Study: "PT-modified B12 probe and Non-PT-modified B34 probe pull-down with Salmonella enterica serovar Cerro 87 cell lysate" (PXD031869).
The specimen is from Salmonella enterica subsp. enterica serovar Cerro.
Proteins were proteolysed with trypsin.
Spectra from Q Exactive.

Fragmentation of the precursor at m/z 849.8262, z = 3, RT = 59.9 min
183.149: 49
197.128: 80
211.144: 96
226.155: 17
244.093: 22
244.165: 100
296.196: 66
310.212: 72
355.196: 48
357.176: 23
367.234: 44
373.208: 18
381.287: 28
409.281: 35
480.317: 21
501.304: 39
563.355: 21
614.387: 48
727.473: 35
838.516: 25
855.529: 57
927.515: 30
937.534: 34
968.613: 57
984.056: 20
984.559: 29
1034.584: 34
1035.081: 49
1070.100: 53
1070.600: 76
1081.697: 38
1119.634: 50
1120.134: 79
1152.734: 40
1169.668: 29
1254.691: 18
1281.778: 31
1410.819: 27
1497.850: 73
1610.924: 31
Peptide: LPVVATLNELSEEALIQILKEPK 0.99
Molecular formula: C116H199N27O36
Calculated monoisotopic mass: 2546.4571 Da
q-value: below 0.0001
Observed mass: 2546.457 Da
Explained peaks: 183.149 a2, 197.128 int PV, 211.144 b2, 226.155 y2-H2O, 244.093 int NE, 244.165 y2, 296.196 int PVV, 310.212 b3, 355.196 y3-H2O, 357.176 int LNE, 367.234 int PVVA, 373.208 y3, 381.287 a4, 409.281 b4, 480.317 b5, 501.304 y4, 563.355 b6-H2O, 614.387 y5, 727.473 y6, 855.529 y7, 927.515 y16++, 937.534 b9, 968.613 y8, 984.056 y17++, 984.559 y17++ 13C, 1034.584 y18++, 1035.081 y18++ 13C, 1070.100 y19++, 1070.600 y19++ 13C, 1081.697 y9, 1119.634 y20++, 1120.134 y20++ 13C, 1152.734 y10, 1281.778 y11, 1410.819 y12, 1497.850 y13, 1610.924 y14